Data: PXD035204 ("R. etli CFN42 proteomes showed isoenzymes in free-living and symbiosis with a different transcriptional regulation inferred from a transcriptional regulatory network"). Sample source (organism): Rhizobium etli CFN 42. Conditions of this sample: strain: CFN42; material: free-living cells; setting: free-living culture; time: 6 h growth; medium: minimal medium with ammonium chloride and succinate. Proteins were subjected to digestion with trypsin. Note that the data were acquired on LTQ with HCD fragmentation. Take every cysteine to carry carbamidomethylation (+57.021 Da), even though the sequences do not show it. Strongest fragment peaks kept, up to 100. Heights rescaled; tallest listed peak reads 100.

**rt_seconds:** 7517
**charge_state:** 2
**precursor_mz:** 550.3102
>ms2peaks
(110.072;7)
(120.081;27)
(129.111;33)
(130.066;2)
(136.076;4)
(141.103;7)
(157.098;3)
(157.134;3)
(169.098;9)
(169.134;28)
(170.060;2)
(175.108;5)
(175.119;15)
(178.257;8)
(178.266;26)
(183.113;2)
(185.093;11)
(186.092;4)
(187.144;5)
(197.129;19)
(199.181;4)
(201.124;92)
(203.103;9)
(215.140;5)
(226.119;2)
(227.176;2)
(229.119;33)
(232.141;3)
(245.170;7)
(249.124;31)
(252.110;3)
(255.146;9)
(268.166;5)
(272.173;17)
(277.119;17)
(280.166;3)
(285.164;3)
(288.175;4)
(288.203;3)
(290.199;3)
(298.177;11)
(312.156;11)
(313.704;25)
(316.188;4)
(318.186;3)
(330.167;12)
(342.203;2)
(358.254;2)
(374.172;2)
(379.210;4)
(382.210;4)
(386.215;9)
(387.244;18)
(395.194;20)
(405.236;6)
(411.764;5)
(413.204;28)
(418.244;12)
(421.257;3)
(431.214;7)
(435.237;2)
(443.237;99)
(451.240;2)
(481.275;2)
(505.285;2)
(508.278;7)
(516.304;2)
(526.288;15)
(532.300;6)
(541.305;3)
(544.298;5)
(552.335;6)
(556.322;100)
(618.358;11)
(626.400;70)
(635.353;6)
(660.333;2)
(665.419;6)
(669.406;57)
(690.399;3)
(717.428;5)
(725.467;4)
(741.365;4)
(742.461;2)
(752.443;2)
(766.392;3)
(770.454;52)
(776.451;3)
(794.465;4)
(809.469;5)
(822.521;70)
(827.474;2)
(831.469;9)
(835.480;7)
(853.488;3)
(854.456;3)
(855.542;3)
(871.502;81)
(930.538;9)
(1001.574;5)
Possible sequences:
- DITTLLGNPR, 99%
Mods: none
Precursor mass error: +2.3 ppm
Matched intensity: 54%
Backbone bonds with an ion: 8 of 9
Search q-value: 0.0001
Source protein: Adenine phosphoribosyltransferase 1 (apt1, Q2K5T4)
What each peak is:
mz,ion
175.108,internal-TT-CO
175.119,y1+
185.093,internal-TT-H2O
187.144,internal-IT-CO
197.129,internal-IT-H2O
199.181,internal-LL-CO
201.124,a2+
203.103,internal-TT
215.140,internal-IT
227.176,internal-LL
229.119,b2+
255.146,y2-NH3+
272.173,y2+
298.177,internal-ITT-H2O
312.156,b3-H2O+
316.188,internal-ITT
330.167,b3+
382.210,internal-LGNP
386.215,y3+
413.204,b4-H2O+
431.214,b4+
443.237,y4+
516.304,a5+
526.288,b5-H2O+
541.305,p-H2O++
544.298,b5+
556.322,y5+
669.406,y6+
752.443,y7-H2O+
770.454,y7+
853.488,y8-H2O+
871.502,y8+
Probable co-eluting peptide: FEPVPQLLR/2 at m/z 549.82, with b2+ 277.119, y2+ 288.203, b3+ 374.172, y5+ 626.400, y6+ 725.467, y7+ 822.521